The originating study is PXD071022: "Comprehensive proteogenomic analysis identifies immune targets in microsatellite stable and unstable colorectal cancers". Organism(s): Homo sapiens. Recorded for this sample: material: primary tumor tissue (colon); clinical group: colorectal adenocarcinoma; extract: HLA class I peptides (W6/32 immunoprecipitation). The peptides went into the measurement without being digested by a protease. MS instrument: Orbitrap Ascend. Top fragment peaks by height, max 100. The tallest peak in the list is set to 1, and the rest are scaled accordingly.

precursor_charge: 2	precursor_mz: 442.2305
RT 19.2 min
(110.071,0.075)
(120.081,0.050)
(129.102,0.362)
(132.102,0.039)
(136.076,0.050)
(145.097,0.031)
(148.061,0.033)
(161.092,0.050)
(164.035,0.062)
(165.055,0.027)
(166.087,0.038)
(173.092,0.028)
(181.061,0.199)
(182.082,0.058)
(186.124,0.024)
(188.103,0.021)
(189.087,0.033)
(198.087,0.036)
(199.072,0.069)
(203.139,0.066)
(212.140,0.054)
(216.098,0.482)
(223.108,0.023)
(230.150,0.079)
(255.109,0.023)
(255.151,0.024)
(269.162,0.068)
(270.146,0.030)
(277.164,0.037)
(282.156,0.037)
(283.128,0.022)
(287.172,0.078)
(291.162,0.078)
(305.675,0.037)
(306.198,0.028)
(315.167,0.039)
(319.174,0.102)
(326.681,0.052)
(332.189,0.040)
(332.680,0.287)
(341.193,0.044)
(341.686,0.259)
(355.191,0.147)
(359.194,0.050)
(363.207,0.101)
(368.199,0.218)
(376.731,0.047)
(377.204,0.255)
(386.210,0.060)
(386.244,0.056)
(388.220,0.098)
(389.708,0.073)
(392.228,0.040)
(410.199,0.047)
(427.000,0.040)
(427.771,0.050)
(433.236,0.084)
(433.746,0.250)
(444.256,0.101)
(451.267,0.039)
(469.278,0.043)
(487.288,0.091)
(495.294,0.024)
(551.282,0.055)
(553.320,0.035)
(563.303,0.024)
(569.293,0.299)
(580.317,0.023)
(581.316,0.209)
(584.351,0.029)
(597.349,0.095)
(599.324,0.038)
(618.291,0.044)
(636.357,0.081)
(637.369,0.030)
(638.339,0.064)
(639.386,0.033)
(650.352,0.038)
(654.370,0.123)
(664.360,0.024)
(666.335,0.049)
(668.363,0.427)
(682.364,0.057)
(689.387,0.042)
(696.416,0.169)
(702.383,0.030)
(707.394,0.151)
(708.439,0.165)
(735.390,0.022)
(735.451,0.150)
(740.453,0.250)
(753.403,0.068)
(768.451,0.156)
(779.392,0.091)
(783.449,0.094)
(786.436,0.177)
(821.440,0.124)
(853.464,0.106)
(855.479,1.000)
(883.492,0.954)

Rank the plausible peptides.
SQVGTKTY
Confidence: 90%

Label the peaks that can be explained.
* 216.098 = b2
* 668.363 = y6
* 569.293 = y5
* 779.392 = y7-NH3
* 287.172 = a3
* 389.708 = y7-H2O++
* 199.072 = b2-NH3
* 182.082 = y1
* 551.282 = y5-H2O
* 136.076 = imm. Y
* 315.167 = b3
* 650.352 = y6-H2O
* 198.087 = b2-H2O
* 702.383 = b7
* 283.128 = y2
* 188.103 = a2